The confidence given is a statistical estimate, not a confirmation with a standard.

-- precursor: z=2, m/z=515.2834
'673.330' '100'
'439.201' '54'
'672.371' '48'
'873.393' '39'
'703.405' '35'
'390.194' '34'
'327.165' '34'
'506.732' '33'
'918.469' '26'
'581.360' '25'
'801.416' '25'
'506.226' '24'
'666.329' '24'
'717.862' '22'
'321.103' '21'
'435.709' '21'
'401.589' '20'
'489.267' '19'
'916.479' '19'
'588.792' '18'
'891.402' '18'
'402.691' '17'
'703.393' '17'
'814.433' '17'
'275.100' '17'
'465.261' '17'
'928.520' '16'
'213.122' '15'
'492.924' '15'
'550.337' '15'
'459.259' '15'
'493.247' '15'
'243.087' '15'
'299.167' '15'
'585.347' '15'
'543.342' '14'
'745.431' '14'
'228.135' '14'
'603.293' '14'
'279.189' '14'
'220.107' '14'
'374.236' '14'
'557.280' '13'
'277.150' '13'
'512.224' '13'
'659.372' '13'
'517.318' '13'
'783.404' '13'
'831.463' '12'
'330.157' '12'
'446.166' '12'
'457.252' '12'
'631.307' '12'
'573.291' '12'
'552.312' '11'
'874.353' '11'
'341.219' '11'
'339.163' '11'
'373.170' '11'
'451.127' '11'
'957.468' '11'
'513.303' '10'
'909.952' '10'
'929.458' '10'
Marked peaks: y3 = 390.19, y4 = 489.27, y6 = 703.39, y7 = 831.46, y8 = 928.52, b3 = 327.17, y3-NH3 = 373.17, y7-NH3 = 814.43, a3 = 299.17
First choice: TPQTLVQDK
Confidence in the match: high, 90%
Chemical formula: C44H76N12O16
Theoretical neutral mass: 1028.5502 Da
Precursor error: +2.0 ppm
Explained intensity: 14%
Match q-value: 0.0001
From protein: Translocation and assembly module TamB C-terminal domain-containing protein (SAMN05444388_11394, A0A1M5UCF7)
Residues: 414-422

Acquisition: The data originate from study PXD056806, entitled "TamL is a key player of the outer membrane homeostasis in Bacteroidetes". The sample under study is from Flavobacterium johnsoniae. Digested with trypsin. The instrument in this experiment was timsTOF Pro.